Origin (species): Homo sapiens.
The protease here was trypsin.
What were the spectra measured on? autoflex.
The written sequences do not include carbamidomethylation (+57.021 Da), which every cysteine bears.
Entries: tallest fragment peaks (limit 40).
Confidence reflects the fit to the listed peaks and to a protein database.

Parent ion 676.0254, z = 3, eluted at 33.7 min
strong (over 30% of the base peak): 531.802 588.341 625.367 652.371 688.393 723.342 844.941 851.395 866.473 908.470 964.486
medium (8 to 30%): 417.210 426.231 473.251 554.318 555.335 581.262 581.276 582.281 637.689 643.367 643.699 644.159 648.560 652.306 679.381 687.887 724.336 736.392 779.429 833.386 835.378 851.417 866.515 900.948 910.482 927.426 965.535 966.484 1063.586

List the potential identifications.
PIQSKPQSPVIQAAAVS(+79.97)PK
Match probability: 0.99

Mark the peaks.
426.231 -> b4 | 531.802 -> b10++ | 581.276 -> y5 | 588.341 -> b11++ | 625.367 -> y7-H3PO4 | 643.367 -> prec-H3PO4+++ | 643.699 -> prec-H3PO4+++ isotope | 652.306 -> y6 | 652.371 -> b12++ | 679.381 -> b13-NH3++ | 687.887 -> b13++ | 688.393 -> b13++ isotope | 723.342 -> y7 | 833.386 -> y8-H2O | 851.395 -> y8 | 866.473 -> b8 | 866.515 -> y9-H3PO4 | 908.470 -> y17++ | 964.486 -> y9